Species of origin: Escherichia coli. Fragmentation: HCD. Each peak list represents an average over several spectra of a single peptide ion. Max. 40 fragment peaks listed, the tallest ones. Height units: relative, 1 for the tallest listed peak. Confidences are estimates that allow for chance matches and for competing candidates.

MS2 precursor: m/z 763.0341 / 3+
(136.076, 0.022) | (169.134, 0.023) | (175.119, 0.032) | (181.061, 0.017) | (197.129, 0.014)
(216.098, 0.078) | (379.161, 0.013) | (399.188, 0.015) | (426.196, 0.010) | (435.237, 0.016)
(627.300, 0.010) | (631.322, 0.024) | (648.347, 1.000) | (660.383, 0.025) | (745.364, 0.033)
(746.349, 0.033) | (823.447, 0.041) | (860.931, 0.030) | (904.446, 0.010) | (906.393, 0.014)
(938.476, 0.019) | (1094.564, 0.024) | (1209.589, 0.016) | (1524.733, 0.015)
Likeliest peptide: SQYTSPVSDLDGVDYPKPYR
Match probability: 0.99
Chemical formula: C102H151N25O35
Bonds covered: 12 of 19
Protein's organism: Escherichia coli
Stretches of unproven order: S1-Q2, P6-V7, S8-L10, G12-V13, P16-K17, P18-Y19
Annotation: 136.076 -> immonium Y | 175.119 -> y1 | 216.098 -> b2 | 379.161 -> b3 | 399.188 -> int(PVSD) | 435.237 -> y3 | 627.300 -> int(PVSDLD) | 660.383 -> y5 | 823.447 -> y6 | 860.931 -> y15++ | 904.446 -> y16++ | 938.476 -> y7 | 1094.564 -> y9 | 1209.589 -> y10 | 1524.733 -> y13